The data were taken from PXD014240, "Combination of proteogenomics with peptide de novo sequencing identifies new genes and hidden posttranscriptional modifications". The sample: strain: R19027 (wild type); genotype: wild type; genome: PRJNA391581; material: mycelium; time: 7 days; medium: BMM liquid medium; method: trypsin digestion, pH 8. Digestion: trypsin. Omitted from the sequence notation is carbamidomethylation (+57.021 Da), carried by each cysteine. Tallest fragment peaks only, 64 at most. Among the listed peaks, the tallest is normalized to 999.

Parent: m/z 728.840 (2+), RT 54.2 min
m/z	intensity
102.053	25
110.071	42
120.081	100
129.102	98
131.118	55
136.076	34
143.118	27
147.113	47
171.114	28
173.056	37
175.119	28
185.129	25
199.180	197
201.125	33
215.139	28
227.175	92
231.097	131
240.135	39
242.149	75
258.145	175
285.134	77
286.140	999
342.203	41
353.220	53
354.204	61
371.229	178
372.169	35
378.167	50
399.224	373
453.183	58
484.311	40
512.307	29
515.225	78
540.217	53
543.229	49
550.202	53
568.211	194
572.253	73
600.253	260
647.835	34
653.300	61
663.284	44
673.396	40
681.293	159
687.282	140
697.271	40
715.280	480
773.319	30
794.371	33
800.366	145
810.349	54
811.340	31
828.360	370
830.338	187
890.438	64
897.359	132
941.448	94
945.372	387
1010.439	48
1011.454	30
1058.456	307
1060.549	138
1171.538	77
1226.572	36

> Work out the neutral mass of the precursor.
1455.665 Da = 2 × (m/z − 1.00728).

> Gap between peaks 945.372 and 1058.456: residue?
The spacing of 113.084 matches leucine or isoleucine (L/I), whose residue mass is 113.084.

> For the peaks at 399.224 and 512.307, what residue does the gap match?
Gap 113.083: leucine or isoleucine (L/I), residue mass 113.084.

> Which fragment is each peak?
ion	m/z
y2 +PD	231.10
y3 +F	378.17
y4 +H	515.23
y7 +GNS	773.32
y8 +G	830.34
y9 +D	945.37
y10 +I	1058.46
y11 +I	1171.54
b2 +GD	173.06
b3 +I	286.14
b4 +I	399.22
b5 +I	512.31
b12	1226.57
a3	258.15
a4	371.23
a5	484.31
int(II-CO)	199.18
int(II)	227.18
int(HF)	285.13
int(DII)	342.20
int(SHF)	372.17
imm H	110.07
imm F	120.08

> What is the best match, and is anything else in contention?
1) GDIIIDGGNSHFPD | high, 99%